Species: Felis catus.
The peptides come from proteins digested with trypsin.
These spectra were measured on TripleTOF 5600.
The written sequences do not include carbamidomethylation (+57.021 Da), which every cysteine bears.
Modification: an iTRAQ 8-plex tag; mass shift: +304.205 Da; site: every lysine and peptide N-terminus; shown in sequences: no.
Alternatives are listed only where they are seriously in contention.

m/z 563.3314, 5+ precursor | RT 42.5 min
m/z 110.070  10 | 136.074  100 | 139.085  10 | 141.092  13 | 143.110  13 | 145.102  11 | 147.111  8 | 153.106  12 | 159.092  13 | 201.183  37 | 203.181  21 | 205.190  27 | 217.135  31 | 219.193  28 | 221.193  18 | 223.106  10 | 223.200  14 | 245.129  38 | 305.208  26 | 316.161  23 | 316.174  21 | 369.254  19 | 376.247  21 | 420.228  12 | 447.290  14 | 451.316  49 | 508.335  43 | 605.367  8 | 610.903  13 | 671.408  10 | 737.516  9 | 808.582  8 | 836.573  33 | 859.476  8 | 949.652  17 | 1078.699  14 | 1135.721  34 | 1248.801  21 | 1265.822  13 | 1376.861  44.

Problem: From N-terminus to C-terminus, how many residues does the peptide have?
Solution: Residues: 17.

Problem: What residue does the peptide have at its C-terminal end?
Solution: K, that is, lysine.

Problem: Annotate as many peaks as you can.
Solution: 451.316 -> y1 +K; 508.335 -> y2 +G; 859.476 -> y5 +TSY; 737.516 -> b1 +K; 369.254 -> b1(2+); 836.573 -> b2 +V; 949.652 -> b3 +L; 1078.699 -> b4 +E; 1135.721 -> b5 +G; 1248.801 -> b6 +L; 1376.861 -> b7 +Q; 808.582 -> a2; 245.129 -> int(PF); 316.161 -> int(PFA); 136.074 -> imm. Y; 305.208 -> cleaved tag

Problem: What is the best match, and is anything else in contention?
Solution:
1) KVLEGLQYPFAVTSYGK [99%]

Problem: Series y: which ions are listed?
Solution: y1, y2 and y5.

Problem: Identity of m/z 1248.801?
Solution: That's b6 at m/z 1248.801, in other words the first 6 residues (KVLEGL), charge 1+.